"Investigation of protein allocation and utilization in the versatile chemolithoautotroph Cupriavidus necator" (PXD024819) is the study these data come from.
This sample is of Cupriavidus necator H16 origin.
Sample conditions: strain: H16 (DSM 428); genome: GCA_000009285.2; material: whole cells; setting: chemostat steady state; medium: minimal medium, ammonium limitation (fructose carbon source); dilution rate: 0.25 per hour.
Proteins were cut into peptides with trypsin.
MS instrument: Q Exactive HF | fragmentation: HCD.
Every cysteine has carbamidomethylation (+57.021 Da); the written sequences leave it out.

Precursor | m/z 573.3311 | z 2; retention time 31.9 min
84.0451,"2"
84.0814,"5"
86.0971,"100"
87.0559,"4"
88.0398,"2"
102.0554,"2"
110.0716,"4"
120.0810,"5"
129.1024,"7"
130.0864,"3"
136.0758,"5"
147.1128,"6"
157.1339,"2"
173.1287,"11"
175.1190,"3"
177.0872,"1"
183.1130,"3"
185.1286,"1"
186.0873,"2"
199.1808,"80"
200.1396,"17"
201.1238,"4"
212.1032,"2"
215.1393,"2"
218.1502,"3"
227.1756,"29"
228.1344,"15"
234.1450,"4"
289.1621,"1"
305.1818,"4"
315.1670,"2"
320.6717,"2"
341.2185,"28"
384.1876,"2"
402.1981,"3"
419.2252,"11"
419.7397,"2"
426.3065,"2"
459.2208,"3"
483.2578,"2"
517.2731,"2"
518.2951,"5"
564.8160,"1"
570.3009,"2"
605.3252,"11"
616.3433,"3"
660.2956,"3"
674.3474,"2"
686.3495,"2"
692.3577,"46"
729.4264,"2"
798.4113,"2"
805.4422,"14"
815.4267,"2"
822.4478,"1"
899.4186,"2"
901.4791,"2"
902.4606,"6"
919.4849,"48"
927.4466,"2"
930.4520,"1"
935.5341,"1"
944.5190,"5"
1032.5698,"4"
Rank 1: IINISSVNASK (secure)
Chemical formula: C49H88N14O17
Theoretical neutral mass: 1144.6452 Da
Mass error: +2.1 ppm
Backbone bonds with an ion: 10 of 10
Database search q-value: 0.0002
Stretches of unproven order: none
What each peak is:
y1+	147.1128
y2+	234.1450
y3+	305.1818
y4+	419.2252
y5+	518.2951
y6+	605.3252
y7+	692.3577
y8+	805.4422
y9+	919.4849
y10+	1032.5698
b2+	227.1756
b3+	341.2185
y1-H2O+	129.1024
y1-NH3+	130.0864
y4-NH3+	402.1981
y7-H2O+	674.3474
y9-H2O+	901.4791
y9-NH3+	902.4606
a2+	199.1808
prec-NH3++	564.8160
internal-IS-CO	173.1287
internal-IS-H2O	183.1130
internal-NA	186.0873
internal-IN-CO	200.1396
internal-IS	201.1238
internal-IN	228.1344
internal-NIS	315.1670
immonium K-NH3	84.0814
immonium L/I	86.0971
immonium N	87.0559